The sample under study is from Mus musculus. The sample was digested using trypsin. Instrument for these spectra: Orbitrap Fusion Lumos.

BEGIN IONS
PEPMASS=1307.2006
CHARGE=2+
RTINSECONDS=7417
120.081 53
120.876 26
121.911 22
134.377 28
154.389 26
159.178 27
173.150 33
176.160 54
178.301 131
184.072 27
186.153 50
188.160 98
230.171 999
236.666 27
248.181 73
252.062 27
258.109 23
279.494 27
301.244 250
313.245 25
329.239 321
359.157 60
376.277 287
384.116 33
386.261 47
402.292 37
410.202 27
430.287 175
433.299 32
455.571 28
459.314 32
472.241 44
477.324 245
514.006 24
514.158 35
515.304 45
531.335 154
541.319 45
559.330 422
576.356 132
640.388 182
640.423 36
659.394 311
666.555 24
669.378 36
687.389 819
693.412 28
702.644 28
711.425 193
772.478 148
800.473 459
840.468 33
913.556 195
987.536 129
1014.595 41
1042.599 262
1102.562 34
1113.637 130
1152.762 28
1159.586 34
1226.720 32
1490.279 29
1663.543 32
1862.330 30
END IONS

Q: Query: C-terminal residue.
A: Residue: lysine (K).

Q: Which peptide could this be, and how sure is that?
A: (+229.16)-VTEQLIEAINNGDFEAYTK(+229.16), near certain

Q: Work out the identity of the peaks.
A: 376.28 -> y1 | 477.32 -> y2 | 640.39 -> y3 | 711.43 -> y4 | 840.47 -> y5 | 987.54 -> y6 | 1102.56 -> y7 | 1159.59 -> y8 | 329.24 -> b1 | 430.29 -> b2 | 559.33 -> b3 | 687.39 -> b4 | 800.47 -> b5 | 913.56 -> b6 | 1042.60 -> b7 | 1113.64 -> b8 | 1226.72 -> b9 | 459.31 -> y2-H2O | 693.41 -> y4-H2O | 541.32 -> b3-H2O | 669.38 -> b4-H2O | 301.24 -> a1 | 402.29 -> a2 | 531.34 -> a3 | 659.39 -> a4 | 772.48 -> a5 | 258.11 -> internal EQ | 359.16 -> internal TEQ | 472.24 -> internal TEQL | 120.08 -> imm F | 230.17 -> cleaved tag